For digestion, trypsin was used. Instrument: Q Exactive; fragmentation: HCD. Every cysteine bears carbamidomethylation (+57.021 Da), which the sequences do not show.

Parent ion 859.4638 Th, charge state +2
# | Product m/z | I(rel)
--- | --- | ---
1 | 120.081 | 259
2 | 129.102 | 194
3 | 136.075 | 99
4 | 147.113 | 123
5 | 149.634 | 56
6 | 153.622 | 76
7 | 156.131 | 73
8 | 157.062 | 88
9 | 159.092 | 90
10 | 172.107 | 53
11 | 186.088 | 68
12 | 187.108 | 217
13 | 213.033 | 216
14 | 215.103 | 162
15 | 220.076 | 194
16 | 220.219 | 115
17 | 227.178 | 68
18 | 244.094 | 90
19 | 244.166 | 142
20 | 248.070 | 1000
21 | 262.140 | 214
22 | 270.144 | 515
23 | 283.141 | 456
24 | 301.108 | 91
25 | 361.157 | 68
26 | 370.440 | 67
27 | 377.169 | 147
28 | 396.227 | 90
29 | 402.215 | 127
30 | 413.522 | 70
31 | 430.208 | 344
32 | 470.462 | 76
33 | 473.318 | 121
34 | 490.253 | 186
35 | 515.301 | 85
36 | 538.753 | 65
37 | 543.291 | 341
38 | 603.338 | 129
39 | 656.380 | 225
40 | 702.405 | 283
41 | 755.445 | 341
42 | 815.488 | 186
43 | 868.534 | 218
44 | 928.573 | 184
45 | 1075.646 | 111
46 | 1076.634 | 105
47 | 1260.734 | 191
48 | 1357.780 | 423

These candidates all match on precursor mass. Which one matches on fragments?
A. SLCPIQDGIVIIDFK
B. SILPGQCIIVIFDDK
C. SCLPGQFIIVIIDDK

Selected: C, SCLPGQFIIVIIDDK. In terms of matched b and y ions, the counts are 4 for A, 3 for B and 13 for C.

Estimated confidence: secure
Explained peaks: 248.070 -> b2, 283.141 -> int PGQ, 1357.780 -> y12, 430.208 -> int PGQF, 543.291 -> int PGQFI, 702.405 -> y6, 120.081 -> imm F, 656.380 -> int PGQFII, 262.140 -> y2, 220.076 -> a2, 129.102 -> y1-H2O, 1260.734 -> y11, 490.253 -> y4, 815.488 -> y7, 928.573 -> y8, 377.169 -> y3, 603.338 -> y5, 147.113 -> y1, 473.318 -> int FIIV, 1075.646 -> y9, 396.227 -> int LPGQ, 361.157 -> b3, 227.178 -> int II, 186.088 -> int GQ